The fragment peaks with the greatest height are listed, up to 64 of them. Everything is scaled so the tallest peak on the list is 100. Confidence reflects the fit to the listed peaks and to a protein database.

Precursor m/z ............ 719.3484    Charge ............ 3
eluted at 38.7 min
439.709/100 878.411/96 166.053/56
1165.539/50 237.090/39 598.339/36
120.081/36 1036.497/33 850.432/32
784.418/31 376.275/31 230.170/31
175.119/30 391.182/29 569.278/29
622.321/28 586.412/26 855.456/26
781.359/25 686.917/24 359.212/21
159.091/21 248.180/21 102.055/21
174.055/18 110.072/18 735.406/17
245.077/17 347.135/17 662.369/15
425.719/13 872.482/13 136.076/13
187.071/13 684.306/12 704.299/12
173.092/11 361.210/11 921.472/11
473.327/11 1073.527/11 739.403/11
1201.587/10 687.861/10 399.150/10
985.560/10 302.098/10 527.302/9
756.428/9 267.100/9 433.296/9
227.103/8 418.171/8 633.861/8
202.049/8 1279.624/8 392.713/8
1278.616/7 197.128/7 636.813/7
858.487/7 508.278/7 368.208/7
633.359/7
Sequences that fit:
* (tmt)-MFNLDADEIPPDAHADR - 99%
PTMs: a TMT 6/10/11-plex tag on the N-terminus
Calculated monoisotopic mass: 2155.0207 Da
Matched intensity: 51%
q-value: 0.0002
From protein: Glutamyl-tRNA reductase (hemA, A0A6P1ZJA1)
Protein positions: 435-451
Order taken from the database: A13-D16
Peak identities: immonium E 102.055, immonium H 110.072, immonium F 120.081, y1 175.119, int. DA 187.071, tag ion 230.170, int. DE 245.077, int. DAD 302.098, b1 361.210, y7(2+) 391.182, y8(2+) 439.709, b2 508.278, y5 569.278, b3 622.321, y6 684.306, b4 735.406, y7 781.359, b5 850.432, y8 878.411, b6 921.472, b7 1036.497, b8 1165.539, b9 1278.616, b9 13C 1279.624

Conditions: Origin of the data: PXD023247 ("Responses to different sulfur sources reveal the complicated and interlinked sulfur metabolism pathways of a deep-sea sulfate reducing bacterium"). The sample is from Oceanidesulfovibrio marinus. Sample details: run type: fraction series; strain: CS1; material: cells. Protease used: trypsin. Fragmentation was carried out by HCD, with Q Exactive Plus as the instrument.